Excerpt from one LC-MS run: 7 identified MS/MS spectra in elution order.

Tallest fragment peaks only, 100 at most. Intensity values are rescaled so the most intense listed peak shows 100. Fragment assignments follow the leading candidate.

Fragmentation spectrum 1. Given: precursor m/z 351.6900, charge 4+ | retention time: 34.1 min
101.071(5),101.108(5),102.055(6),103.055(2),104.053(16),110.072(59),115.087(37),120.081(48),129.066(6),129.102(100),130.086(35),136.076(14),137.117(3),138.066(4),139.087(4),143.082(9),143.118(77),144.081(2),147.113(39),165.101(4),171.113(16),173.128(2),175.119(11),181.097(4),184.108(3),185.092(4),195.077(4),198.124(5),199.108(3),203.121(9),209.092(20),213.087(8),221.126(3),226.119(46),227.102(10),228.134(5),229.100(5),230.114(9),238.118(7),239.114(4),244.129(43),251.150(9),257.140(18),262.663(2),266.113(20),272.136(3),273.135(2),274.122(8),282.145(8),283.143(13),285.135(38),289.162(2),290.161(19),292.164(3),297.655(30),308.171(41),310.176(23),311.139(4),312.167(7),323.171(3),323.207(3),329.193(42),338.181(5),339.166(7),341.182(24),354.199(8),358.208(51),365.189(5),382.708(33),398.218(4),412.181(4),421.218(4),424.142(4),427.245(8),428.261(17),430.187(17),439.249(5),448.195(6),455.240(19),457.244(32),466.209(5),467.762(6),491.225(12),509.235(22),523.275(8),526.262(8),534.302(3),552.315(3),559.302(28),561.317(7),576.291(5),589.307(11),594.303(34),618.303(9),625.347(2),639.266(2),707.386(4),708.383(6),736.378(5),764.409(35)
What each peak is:
147.113 → y(1) +K
310.176 → y(2) +Y
457.244 → y(3) +F
594.303 → y(4) +H
297.655 → y(4)++
707.386 → y(5) +L
354.199 → y(5)++
764.409 → y(6) +G
382.708 → y(6)++
439.249 → y(7)++ +L
467.762 → y(8)++ +G
244.129 → b(2) +KD
341.182 → b(3) +P
526.262 → b(5) +QG
129.102 → y(1)-H2O
130.086 → y(1)-NH3
292.164 → y(2)-H2O
576.291 → y(4)-H2O
523.275 → y(9)-NH3++
226.119 → b(2)-H2O
227.102 → b(2)-NH3
323.171 → b(3)-H2O
509.235 → b(5)-NH3
101.108 → a(1)
228.134 → internal GLG
308.171 → internal GLH
398.218 → internal LHF
448.195 → internal HFY
455.240 → internal GLHF
101.071 → Imm-Q
110.072 → Imm-H
120.081 → Imm-F
136.076 → Imm-Y
708.383 → y(5) isotope
Leading candidate: KDPQGLGLHFYK as its M+1 isotope (probable)
Elemental formula: C66H99N17O17

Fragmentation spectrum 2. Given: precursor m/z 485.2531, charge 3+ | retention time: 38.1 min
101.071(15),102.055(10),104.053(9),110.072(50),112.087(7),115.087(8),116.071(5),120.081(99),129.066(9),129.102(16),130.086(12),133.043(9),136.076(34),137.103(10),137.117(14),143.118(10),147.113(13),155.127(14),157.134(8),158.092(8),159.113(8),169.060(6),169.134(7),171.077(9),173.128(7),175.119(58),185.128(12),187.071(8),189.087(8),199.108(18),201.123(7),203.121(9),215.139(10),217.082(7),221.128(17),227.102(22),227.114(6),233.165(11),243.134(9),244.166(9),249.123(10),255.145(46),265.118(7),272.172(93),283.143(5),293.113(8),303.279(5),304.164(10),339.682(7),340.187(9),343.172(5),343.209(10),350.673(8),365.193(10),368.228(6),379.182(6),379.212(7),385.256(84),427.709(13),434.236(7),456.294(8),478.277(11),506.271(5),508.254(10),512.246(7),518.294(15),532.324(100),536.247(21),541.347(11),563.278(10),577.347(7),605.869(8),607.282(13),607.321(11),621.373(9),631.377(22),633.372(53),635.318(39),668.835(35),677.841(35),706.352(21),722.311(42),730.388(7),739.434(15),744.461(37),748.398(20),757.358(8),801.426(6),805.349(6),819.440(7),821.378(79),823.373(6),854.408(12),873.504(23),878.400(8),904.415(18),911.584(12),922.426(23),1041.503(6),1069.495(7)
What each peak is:
175.119 → y(1) +R
272.172 → y(2) +P
385.256 → y(3) +L
532.324 → y(4) +F
633.372 → y(5) +T
748.398 → y(6) +D
819.440 → y(7) +A
677.841 → y(11)++
343.209 → b(3) +VSR
506.271 → b(4) +Y
635.318 → b(5) +E
706.352 → b(6) +A
821.378 → b(7) +D
922.426 → b(8) +T
1069.495 → b(9) +F
158.092 → y(1)-NH3
255.145 → y(2)-NH3
368.228 → y(3)-NH3
730.388 → y(6)-H2O
801.426 → y(7)-H2O
668.835 → y(11)-H2O++
904.415 → b(8)-H2O
159.113 → a(2)
478.277 → a(4)
607.321 → a(5)
1041.503 → a(9)
187.071 → internal AD
189.087 → internal DT-CO
217.082 → internal DT
221.128 → internal TF-CO
249.123 → internal TF
265.118 → internal YE-CO
293.113 → internal YE
536.247 → internal SRYE
102.055 → Imm-E
112.087 → Imm-R-NH3
120.081 → Imm-F
136.076 → Imm-Y
Leading candidate: VSRYEADTFLPR (secure)
Elemental formula: C65H100N18O20

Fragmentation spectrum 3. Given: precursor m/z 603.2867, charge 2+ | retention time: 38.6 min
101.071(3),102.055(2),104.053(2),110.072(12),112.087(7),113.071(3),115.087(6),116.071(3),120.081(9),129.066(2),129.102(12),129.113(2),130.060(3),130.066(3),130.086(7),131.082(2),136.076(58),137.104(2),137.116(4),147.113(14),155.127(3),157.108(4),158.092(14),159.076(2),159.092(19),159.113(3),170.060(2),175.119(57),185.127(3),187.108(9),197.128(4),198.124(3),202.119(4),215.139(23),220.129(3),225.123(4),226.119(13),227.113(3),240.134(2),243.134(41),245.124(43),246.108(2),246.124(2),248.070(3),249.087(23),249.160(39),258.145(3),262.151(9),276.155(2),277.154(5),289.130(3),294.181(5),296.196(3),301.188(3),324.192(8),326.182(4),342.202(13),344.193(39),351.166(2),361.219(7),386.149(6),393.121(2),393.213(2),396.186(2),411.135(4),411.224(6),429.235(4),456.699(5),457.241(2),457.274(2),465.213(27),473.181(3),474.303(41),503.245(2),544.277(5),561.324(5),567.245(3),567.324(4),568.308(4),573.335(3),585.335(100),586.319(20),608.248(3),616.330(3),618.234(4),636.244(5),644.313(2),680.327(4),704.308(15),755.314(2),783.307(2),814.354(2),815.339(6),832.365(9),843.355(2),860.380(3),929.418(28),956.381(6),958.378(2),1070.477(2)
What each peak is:
147.113 → y(1) +K
294.181 → y(2) +F
457.241 → y(3) +Y
544.277 → y(4) +S
704.308 → y(5) +C[Carbamidomethyl]
832.365 → y(6) +Q
929.418 → y(7) +P
465.213 → y(7)++
277.154 → b(2) +YL
129.102 → y(1)-H2O
130.086 → y(1)-NH3
814.354 → y(6)-H2O
815.339 → y(6)-NH3
456.699 → y(7)-NH3++
249.160 → a(2)
386.149 → internal PQC[Carbamidomethyl]
393.121 → internal C[Carbamidomethyl]SY-H2O
411.135 → internal C[Carbamidomethyl]SY
473.181 → internal PQC[Carbamidomethyl]S
636.244 → internal PQC[Carbamidomethyl]SY
783.307 → internal PQC[Carbamidomethyl]SYF
101.071 → Imm-Q
120.081 → Imm-F
136.076 → Imm-Y
Leading candidate: YLPQC[Carbamidomethyl]SYFK (secure)
Elemental formula: C57H80N12O15S

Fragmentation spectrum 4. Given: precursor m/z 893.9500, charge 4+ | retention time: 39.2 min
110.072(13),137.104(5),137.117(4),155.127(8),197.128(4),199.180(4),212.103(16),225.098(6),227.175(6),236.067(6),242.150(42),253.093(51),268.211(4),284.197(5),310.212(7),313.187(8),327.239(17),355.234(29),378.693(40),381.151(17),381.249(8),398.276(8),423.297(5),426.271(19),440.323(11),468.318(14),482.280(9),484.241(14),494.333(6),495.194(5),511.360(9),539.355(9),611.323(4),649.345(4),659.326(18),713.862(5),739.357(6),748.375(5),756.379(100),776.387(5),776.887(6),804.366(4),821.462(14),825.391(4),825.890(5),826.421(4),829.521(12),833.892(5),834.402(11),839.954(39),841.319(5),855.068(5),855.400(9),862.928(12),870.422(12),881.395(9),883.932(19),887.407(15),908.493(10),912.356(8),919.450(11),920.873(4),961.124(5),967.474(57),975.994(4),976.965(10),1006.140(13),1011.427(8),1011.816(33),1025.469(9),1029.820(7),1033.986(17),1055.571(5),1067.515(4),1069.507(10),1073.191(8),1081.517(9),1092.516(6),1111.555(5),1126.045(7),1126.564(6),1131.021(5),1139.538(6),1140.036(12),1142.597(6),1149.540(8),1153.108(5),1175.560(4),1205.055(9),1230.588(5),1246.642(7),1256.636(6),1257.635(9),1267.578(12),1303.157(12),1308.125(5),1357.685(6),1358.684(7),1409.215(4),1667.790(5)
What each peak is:
659.326 → y(5)
756.379 → y(6) +P
378.693 → y(6)++
870.422 → y(7) +N
967.474 → y(8) +P
484.241 → y(8)++
1081.517 → y(9) +N
1267.578 → y(11) +GE
804.366 → y(14)++ +PQD
1230.588 → y(21)++
1011.816 → y(27)+++
1073.191 → y(29)+++ +LA
242.150 → b(3) +AGL
355.234 → b(4) +L
468.318 → b(5) +L
539.355 → b(6) +A
1153.108 → b(22)++
1303.157 → b(25)++ +GEN
739.357 → y(6)-NH3
327.239 → a(4)
440.323 → a(5)
511.360 → a(6)
284.197 → internal GLL
110.072 → Imm-H
Leading candidate: AGLLLAPGHQGPQRPVKDEPQDGENPNPPNWSR as its M+1 isotope (probable)
Elemental formula: C155H239N49O49

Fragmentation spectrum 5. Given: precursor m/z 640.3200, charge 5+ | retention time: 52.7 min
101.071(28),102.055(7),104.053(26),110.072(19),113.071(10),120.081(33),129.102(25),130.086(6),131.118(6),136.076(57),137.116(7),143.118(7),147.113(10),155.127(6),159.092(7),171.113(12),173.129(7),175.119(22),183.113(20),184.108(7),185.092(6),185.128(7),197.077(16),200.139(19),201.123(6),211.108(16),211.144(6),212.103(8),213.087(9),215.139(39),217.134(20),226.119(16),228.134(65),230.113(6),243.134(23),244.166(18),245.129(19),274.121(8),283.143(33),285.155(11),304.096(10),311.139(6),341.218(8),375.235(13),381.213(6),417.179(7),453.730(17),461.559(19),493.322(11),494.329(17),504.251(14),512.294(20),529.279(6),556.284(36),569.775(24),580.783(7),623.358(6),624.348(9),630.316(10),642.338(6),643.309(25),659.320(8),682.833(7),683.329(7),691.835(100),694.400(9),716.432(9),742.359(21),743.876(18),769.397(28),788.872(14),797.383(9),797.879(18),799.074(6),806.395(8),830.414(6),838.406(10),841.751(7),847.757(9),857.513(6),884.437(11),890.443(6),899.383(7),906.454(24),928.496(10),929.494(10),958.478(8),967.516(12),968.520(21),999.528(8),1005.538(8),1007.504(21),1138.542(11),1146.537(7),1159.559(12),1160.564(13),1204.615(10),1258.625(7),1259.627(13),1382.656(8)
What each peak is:
175.119 → y(1) +R
375.235 → y(3) +SI
512.294 → y(4) +H
769.397 → y(6) +QE
906.454 → y(7) +H
453.730 → y(7)++
1007.504 → y(8) +T
504.251 → y(8)++
1138.542 → y(9) +M
569.775 → y(9)++
643.309 → y(10)++ +F
1382.656 → y(11) +P
691.835 → y(11)++
461.559 → y(11)+++
742.359 → y(12)++ +T
806.395 → y(13)++ +Q
884.437 → y(15)++ +GV
228.134 → b(2) +LN
341.218 → b(3) +L
529.279 → b(5) +GM
1204.615 → b(10)
743.876 → b(13)++ +PQG
682.833 → y(11)-H2O++
683.329 → y(11)-NH3++
797.383 → y(13)-H2O++
797.879 → y(13)-NH3++
211.108 → b(2)-NH3
381.213 → b(4)-NH3
642.338 → b(11)-H2O++
200.139 → a(2)
143.118 → internal LG-CO
171.113 → internal LG
173.129 → internal SI-CO
183.113 → internal SI-H2O
201.123 → internal SI
212.103 → internal QT-H2O
217.134 → internal PF-CO
226.119 → internal PQ
230.113 → internal QT
245.129 → internal PF
285.155 → internal NLG
101.071 → Imm-Q
102.055 → Imm-E
104.053 → Imm-M
110.072 → Imm-H
120.081 → Imm-F
136.076 → Imm-Y
Leading candidate: LNLGMQEYRVPQGVQTPFMTHQEHSIR as its M+1 isotope (probable)
Elemental formula: C139H218N42O41S2

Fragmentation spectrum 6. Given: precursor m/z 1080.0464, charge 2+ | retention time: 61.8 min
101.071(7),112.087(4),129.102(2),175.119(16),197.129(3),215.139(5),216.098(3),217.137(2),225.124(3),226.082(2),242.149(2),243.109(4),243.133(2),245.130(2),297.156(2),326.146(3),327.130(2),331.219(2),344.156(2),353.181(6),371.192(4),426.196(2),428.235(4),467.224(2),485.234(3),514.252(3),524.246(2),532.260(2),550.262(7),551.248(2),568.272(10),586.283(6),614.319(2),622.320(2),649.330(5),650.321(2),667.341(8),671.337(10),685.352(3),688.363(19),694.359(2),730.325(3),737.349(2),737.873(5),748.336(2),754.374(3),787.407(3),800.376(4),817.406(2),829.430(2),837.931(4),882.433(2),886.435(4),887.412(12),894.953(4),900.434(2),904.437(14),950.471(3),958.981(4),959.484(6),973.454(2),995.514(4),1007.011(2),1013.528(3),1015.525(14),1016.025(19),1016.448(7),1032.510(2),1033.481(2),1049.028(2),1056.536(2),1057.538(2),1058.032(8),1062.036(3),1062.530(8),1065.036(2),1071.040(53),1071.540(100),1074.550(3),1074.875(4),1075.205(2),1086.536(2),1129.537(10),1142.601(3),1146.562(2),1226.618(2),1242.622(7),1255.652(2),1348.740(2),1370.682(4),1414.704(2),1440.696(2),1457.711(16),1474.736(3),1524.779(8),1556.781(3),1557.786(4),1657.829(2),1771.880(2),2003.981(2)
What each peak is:
175.119 → y(1) +R
331.219 → y(2) +R
688.363 → y(5) +GWN
817.406 → y(6) +E
904.437 → y(7) +S
1033.481 → y(8) +E
1146.562 → y(9) +L
694.359 → y(11)++ +QL
1474.736 → y(12) +S
737.873 → y(12)++
787.407 → y(13)++ +V
837.931 → y(14)++ +T
894.953 → y(15)++ +N
958.981 → y(16)++ +Q
1015.525 → y(17)++ +L
243.133 → b(2) +EL
371.192 → b(3) +Q
485.234 → b(4) +N
586.283 → b(5) +T
685.352 → b(6) +V
900.434 → b(8) +SQ
1013.528 → b(9) +L
1255.652 → b(11) +LE
428.235 → y(3)-NH3
614.319 → y(4)-NH3
671.337 → y(5)-NH3
800.376 → y(6)-NH3
886.435 → y(7)-H2O
887.412 → y(7)-NH3
1016.448 → y(8)-NH3
1129.537 → y(9)-NH3
1242.622 → y(10)-NH3
1370.682 → y(11)-NH3
1457.711 → y(12)-NH3
1556.781 → y(13)-NH3
1657.829 → y(14)-NH3
1771.880 → y(15)-NH3
950.471 → y(16)-NH3++
1007.011 → y(17)-NH3++
225.124 → b(2)-H2O
353.181 → b(3)-H2O
467.224 → b(4)-H2O
568.272 → b(5)-H2O
667.341 → b(6)-H2O
754.374 → b(7)-H2O
882.433 → b(8)-H2O
995.514 → b(9)-H2O
215.139 → a(2)
1071.040 → precursor-H2O++
1071.540 → precursor-NH3++
216.098 → internal NT
242.149 → internal LQ
243.109 → internal QN
326.146 → internal QNT-H2O
344.156 → internal QNT
514.252 → internal GWNR
101.071 → Imm-Q
112.087 → Imm-R-NH3
959.484 → y(16)++ isotope
1016.025 → y(17)++ isotope
1557.786 → y(13)-NH3 isotope
Leading candidate: ELQNTVSQLLESEGWNRR (secure)
Elemental formula: C91H147N29O32

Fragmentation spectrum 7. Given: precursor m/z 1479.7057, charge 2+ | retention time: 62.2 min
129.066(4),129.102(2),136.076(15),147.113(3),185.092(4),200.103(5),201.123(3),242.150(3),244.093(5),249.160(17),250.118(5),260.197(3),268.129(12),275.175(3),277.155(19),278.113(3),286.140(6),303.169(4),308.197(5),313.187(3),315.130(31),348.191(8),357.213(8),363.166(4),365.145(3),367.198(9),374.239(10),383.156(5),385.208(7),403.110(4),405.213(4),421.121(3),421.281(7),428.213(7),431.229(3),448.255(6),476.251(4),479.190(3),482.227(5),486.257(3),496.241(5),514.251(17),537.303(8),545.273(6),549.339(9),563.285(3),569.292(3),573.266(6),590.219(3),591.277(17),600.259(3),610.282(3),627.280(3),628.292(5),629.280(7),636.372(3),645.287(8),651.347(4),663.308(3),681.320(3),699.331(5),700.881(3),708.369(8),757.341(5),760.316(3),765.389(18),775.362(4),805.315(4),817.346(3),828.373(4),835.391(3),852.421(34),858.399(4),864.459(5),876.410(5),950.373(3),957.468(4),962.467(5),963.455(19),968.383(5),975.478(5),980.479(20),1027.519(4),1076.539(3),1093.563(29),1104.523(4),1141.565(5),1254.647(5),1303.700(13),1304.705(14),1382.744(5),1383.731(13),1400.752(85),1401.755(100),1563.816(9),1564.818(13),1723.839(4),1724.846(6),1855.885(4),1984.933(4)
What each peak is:
147.113 → y(1) +K
260.197 → y(2) +L
374.239 → y(3) +N
537.303 → y(4) +Y
651.347 → y(5) +N
708.369 → y(6) +G
765.389 → y(7) +G
852.421 → y(8) +S
980.479 → y(9) +Q
1093.563 → y(10) +I
1303.700 → y(12) +PI
1400.752 → y(13) +P
700.881 → y(13)++
1563.816 → y(14) +Y
1723.839 → y(15) +C[Carbamidomethyl]
277.155 → b(2) +YL
348.191 → b(3) +A
405.213 → b(4) +G
476.251 → b(5) +A
591.277 → b(6) +D
775.362 → b(8) +PS
876.410 → b(9) +T
975.478 → b(10) +V
1104.523 → b(11) +E
129.102 → y(1)-H2O
357.213 → y(3)-NH3
835.391 → y(8)-NH3
962.467 → y(9)-H2O
963.455 → y(9)-NH3
1076.539 → y(10)-NH3
1382.744 → y(13)-H2O
1383.731 → y(13)-NH3
573.266 → b(6)-H2O
858.399 → b(9)-H2O
957.468 → b(10)-H2O
249.160 → a(2)
448.255 → a(5)
563.285 → a(6)
129.066 → internal AG
185.092 → internal PS
200.103 → internal AGA
201.123 → internal TV
242.150 → internal IQ
244.093 → internal GAD
250.118 → internal NY-CO
268.129 → internal PST-H2O
278.113 → internal NY
286.140 → internal PST
308.197 → internal PPI
313.187 → internal LAGA
315.130 → internal AGAD
385.208 → internal PSTV
403.110 → internal EMC[Carbamidomethyl]-H2O
421.121 → internal EMC[Carbamidomethyl]
421.281 → internal PPII
514.251 → internal PSTVE
549.339 → internal PPIIQ
636.372 → internal PPIIQS
645.287 → internal PSTVEM
136.076 → Imm-Y
1304.705 → y(12) isotope
1401.755 → y(13) isotope
1564.818 → y(14) isotope
1724.846 → y(15) isotope
Leading candidate: YLAGADPSTVEMC[Carbamidomethyl]YPPIIQSGGNYNLK (secure)
Elemental formula: C131H200N32O42S2

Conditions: Taxon: Homo sapiens. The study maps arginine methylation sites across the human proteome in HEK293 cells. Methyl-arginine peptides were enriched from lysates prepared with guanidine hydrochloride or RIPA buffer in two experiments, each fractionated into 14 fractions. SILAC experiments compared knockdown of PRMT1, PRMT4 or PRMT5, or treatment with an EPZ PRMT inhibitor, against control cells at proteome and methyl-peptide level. Conditions of this sample: strain: HEK293; material: cells; extract: total proteome; method: SILAC labelling; fraction: 04. Enzyme: trypsin. The experiment used HCD for fragmentation.